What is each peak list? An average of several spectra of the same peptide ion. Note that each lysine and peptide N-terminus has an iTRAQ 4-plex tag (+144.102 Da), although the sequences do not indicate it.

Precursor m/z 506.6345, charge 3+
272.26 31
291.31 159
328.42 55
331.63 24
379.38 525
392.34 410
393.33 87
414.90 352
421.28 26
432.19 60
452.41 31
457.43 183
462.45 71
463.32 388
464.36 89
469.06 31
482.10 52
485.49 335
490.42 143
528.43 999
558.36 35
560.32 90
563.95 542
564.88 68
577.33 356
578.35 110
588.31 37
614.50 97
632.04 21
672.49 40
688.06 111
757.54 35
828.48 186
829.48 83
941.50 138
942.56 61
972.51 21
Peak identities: [(291.31, "y1 +K"), (392.34, "y2 +T"), (463.32, "y3 +A"), (577.33, "y4 +N"), (757.54, "b5"), (379.38, "b5^2"), (828.48, "b6 +A"), (414.90, "b6^2"), (941.50, "b7 +L"), (528.43, "b8^2 +N"), (563.95, "b9^2 +A"), (614.50, "b10^2 +T"), (560.32, "y4-NH3"), (672.49, "y5-H2O"), (462.45, "b7-H2O^2"), (485.49, "a3"), (393.33, "y2 isotope"), (464.36, "y3 isotope"), (578.35, "y4 isotope"), (829.48, "b6 isotope"), (942.56, "b7 isotope")]
Plausible peptides: {"LRVEDALNATK": 0.99}
Elemental formula: C60[13C]6H116N18[15N]2O20
Cleavages seen: 6 of 10
Stretches of unproven order: L1-D5

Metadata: Organism of origin: Arabidopsis thaliana. MS2 fragmentation method: CID. Fragments were measured at unit resolution, so match them within 0.5 m/z.